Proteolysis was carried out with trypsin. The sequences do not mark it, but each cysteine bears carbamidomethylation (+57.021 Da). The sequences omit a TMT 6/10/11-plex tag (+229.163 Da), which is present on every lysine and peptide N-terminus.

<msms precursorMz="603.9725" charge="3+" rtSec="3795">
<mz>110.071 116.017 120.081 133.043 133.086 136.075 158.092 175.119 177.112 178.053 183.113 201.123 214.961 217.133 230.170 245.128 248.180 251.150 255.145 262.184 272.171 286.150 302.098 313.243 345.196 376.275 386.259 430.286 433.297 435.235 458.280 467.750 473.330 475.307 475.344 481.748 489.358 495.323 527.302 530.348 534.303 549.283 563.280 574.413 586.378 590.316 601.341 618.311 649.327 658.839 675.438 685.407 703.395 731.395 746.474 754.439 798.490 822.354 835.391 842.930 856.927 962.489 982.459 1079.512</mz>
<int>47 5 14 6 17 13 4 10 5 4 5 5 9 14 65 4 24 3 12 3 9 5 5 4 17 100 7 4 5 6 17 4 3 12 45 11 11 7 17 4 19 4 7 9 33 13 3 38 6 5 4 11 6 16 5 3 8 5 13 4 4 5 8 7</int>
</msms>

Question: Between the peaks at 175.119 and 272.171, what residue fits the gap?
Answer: It works out to 97.052, which fits proline (P) (residue mass 97.053).

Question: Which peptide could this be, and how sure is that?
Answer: DLCLPFGEDVYPR
Estimated confidence: 99%
Other candidates: none

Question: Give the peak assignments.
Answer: intact tag at 230.170; b3+ at 618.311; y4+ at 534.303; b1+ at 345.196; b2+ at 458.280; b4+ at 731.395; immonium F at 120.081; immonium Y at 136.075; a3+ at 590.316; y7+ at 835.391; y2-NH3+ at 255.145; y1+ at 175.119; y2+ at 272.171; y8+ at 982.459; y9+ at 1079.512; y5+ at 649.327; a4+ at 703.395; y3+ at 435.235; immonium C(cam) at 133.043; GED internal at 302.098; a2+ at 430.286; y1-NH3+ at 158.092